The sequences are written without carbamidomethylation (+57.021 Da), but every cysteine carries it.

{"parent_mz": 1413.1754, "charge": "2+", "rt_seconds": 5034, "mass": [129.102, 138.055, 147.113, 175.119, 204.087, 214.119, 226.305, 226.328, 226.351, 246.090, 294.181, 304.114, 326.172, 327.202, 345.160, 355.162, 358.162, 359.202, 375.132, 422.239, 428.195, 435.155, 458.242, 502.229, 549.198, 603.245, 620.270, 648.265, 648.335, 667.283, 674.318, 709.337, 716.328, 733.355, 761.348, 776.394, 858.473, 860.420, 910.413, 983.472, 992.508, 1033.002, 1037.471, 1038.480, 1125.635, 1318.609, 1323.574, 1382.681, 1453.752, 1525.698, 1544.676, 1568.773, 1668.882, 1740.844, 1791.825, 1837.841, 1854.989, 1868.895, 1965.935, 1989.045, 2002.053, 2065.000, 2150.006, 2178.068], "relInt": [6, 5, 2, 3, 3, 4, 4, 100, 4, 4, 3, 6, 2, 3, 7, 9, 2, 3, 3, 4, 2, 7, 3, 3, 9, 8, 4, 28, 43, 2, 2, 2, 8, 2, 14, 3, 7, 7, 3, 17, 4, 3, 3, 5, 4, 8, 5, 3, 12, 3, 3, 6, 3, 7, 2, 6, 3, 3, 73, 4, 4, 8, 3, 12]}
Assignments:
147.11: y1 +K
294.18: y2 +F
422.24: y3 +Q
648.34: y5 +PE
858.47: y7 +PI
1453.75: y11
1568.77: y12 +D
1868.90: y15 +QGD
1965.94: y16 +P
983.47: y16^2
2065.00: y17 +V
1033.00: y17^2
304.11: b3 +SSE
435.16: b4 +M
549.20: b5 +N
648.27: b6 +V
761.35: b7 +L
860.42: b8 +V
129.10: y1-18
620.27: a6
733.36: a7
214.12: int. NV
246.09: int. MN
327.20: int. NVL
345.16: int. MNV
355.16: int. PEQ
375.13: int. EMN
458.24: int. MNVL
502.23: int. PEQF
Candidate sequences: {"SSEMNVLVPQGDDYREFPIPEQFK": 0.99}
PTMs: none; Elemental formula: C126H189N31O41S; Calculated monoisotopic mass: 2824.3378 Da; Intensity explained: 56%; Cleavages seen: 14 of 23; From protein: Adenylyl cyclase-associated protein 2 (Cap2, P52481); Location: 437-460; Organism: Rattus norvegicus; Neutral mass: 2824.336 Da

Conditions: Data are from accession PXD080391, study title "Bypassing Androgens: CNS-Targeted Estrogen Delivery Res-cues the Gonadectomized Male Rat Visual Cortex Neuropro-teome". Species of origin: Rattus norvegicus. The study asks how androgen deprivation by orchiectomy changes the visual cortex proteome of male Brown Norway rats. It also tests whether brain-targeted estradiol delivery from DHED prodrug eye drops reverses these changes. The discovery comparison is intact (naive) versus orchiectomized rats, n=5 each; a second set compares orchiectomized rats given DHED or vehicle eye drops for 21 days. Digestion protease: trypsin. Acquisition instrument: Orbitrap Exploris 480.